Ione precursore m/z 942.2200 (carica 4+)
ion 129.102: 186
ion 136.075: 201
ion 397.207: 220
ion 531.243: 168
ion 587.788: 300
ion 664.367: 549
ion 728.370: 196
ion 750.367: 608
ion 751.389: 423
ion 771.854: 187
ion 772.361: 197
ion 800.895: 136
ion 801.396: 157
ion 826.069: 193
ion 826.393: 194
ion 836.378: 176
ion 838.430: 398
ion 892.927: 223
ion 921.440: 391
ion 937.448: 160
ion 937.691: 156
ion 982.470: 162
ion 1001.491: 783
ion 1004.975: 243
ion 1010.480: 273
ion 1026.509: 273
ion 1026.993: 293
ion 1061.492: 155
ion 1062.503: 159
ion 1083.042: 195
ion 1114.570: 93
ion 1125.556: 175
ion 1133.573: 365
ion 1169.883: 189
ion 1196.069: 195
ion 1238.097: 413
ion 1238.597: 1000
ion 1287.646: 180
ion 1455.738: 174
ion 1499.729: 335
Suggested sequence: [+42.0106]-KKLDDQSEDEALELEGPLITPGSGSIYSSPGLYSK (90%)
PTMs: acetylation on the N-terminus
Formula: C165H261N39O61
Precursor error: -0.3 ppm
Intensity explained: 44%
Cleavages seen: 10 of 34
Protein's organism: Homo sapiens
Precursor neutral mass: 3764.851 Da
Order not shown by the fragments: K1-E13, L14-L18, P21-S25, P30-L32, Y33-K35
Marked peaks: 397.207 y3, 664.367 y6, 751.389 y7, 838.430 y8, 1001.491 y9, 1114.570 y10, 1499.729 y15, 750.367 y15++, 800.895 y16++, 772.361 b13++, 1026.993 b18++, 129.102 y1-H2O, 1125.556 b20-NH3++, 1455.738 b27-H2O++, 136.075 imm(Y), 801.396 y16++ M+1

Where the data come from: The sample material stems from Homo sapiens. Protease: trypsin. The technique used to fragment the peptides was HCD.